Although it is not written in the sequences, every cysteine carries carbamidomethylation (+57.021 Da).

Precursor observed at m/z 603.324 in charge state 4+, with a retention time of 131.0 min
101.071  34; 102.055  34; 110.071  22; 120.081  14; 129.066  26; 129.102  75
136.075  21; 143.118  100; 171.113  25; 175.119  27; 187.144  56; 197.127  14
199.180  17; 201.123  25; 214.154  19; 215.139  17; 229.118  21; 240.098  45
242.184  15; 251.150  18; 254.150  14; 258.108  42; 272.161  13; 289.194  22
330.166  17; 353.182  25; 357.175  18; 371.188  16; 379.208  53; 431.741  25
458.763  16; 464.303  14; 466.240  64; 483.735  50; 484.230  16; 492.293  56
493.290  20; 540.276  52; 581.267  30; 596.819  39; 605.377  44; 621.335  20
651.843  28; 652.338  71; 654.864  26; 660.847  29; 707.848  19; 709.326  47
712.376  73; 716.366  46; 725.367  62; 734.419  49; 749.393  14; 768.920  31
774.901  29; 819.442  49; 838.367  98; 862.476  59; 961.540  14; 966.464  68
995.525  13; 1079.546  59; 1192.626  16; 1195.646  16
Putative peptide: LQHLIEQVEQILKEQDYQR 0.99
Elemental formula: C106H172N30O34
Calculated mass: 2409.2652 Da
Bonds covered: 15 of 18
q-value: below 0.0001
Source protein: Transmembrane emp24 domain-containing protein 11 (Tmed11, Q9D2R4)
Location: 148-166
Neutral mass: 2409.267 Da
Residues whose order the peaks leave open: L1-H3, Y17-Q18
Labelled peaks: y1 175.119 | y3 466.240 | y4 581.267 | y5 709.326 | y6 838.367 | y7 966.464 | y7++ 483.735 | y8 1079.546 | y8++ 540.276 | y9 1192.626 | y9++ 596.819 | y10++ 660.847 | y11++ 725.367 | y12++ 774.901 | b3 379.208 | b4 492.293 | b5 605.377 | b6 734.419 | b7 862.476 | b7++ 431.741 | b8 961.540 | y10-H2O++ 651.843 | y10-NH3++ 652.338 | y11-H2O++ 716.366 | a2 214.154 | int(VE-CO) 201.123 | int(VE) 229.118 | int(EQ-H2O) 240.098 | int(LK) 242.184 | int(HL) 251.150 | int(EQ) 258.108 | int(EQV) 357.175 | Q immonium 101.071 | E immonium 102.055 | H immonium 110.071 | Y immonium 136.075

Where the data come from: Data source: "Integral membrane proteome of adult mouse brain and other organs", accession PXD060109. The sample derives from Mus musculus. The sample: genotype: wild type; material: spleen; extract: integral membrane fraction (carbonate-extracted); time: adult. Peptides were generated by digestion with trypsin.